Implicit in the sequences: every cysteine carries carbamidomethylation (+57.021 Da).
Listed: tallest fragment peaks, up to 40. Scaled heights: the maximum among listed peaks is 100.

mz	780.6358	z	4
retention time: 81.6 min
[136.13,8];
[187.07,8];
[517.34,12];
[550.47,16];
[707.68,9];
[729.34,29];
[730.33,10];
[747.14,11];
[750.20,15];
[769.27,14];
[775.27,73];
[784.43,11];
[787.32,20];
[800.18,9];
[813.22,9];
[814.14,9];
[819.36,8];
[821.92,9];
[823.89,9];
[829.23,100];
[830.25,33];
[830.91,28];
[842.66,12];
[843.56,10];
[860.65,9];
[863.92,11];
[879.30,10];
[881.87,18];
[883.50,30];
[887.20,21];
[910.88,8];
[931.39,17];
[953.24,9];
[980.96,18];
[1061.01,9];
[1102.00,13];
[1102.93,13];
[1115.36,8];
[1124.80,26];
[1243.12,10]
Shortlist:
1) DDCAAVLQQTLDEEKATDQKLTALAESR (confidence 90%)
Elemental formula: C128H215N37O51S
Mass error: +1.7 ppm
Backbone bonds with an ion: 2 of 27
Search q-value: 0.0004
Protein match: Ferritin-like domain-containing protein (BK022_08380, A0A1S1P6T4)
Protein positions: 134-161
Species: Methylorubrum extorquens
Interpreted peaks:
y15(2+)	830.91
y7	747.14
y15-H2O(2+)	821.92
y17(2+) or b26(3+)	953.24
b22-H2O(3+)	819.36

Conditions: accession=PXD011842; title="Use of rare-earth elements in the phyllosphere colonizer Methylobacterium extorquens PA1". The sample was sourced from Methylorubrum extorquens PA1. The sample: strain: PA1; material: bacterial cells; setting: in planta (Arabidopsis thaliana phyllosphere). Proteins were digested with trypsin. Fragmentation: HCD; instrument: Orbitrap Fusion. Fragment m/z values are accurate only to about 0.5.